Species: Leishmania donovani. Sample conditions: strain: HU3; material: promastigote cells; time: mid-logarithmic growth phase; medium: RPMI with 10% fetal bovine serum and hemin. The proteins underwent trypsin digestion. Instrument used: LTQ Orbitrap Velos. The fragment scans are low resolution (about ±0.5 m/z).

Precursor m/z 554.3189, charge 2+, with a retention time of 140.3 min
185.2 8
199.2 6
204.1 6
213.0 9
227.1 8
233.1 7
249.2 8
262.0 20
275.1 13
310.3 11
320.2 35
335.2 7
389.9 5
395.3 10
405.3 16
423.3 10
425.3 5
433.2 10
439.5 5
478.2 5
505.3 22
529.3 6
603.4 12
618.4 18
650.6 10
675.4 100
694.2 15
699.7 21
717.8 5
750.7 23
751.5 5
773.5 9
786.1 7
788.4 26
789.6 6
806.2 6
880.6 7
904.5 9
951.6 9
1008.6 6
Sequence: VGYIGLGLMGK
Match confidence: near certain
Runners-up: none
PTMs: none
Mass error: +6.7 ppm
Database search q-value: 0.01
Measured neutral mass: 1106.623 Da
Stretches of unproven order: G7-L8, G10-K11
Fragment assignments: y2+ (204.1), b3+ (320.2), y3+ (335.2), a4+ (405.3), b4+ (433.2), y5+ (505.3), b6+ (603.4), y6+ (618.4), y7+ (675.4), b8+ (773.5), y8+ (788.4), b9+ (904.5), y9+ (951.6), y10+ (1008.6)